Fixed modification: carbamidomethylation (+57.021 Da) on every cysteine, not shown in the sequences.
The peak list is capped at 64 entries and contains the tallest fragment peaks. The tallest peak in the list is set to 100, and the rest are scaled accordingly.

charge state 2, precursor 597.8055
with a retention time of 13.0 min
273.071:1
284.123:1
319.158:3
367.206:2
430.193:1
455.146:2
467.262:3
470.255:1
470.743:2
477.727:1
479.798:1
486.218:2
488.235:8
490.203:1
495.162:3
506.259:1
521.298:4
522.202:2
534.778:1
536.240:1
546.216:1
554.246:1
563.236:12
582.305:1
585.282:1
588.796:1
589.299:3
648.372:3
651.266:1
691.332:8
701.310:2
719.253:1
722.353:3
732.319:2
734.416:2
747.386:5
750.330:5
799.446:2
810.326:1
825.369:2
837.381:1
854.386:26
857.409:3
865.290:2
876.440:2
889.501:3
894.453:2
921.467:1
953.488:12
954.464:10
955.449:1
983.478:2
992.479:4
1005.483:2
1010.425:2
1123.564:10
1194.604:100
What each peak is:
  1194.604 p
  854.386 y7
  563.236 y5
  1123.564 y10
  691.332 y6
  319.158 y3
  589.299 p-NH3^2+
  876.440 b8
  588.796 p-H2O^2+
  506.259 internal-VYKD
  430.193 y4-H2O
Proposed peptide: AGIVYKDEN[Deamidated]GK
How sure: 0.60
Neutral mass: 1193.596 Da

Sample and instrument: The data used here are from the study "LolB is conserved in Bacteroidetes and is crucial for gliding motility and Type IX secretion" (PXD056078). Taxonomy: Flavobacterium johnsoniae. Digestion enzyme: trypsin. Instrument = timsTOF Pro.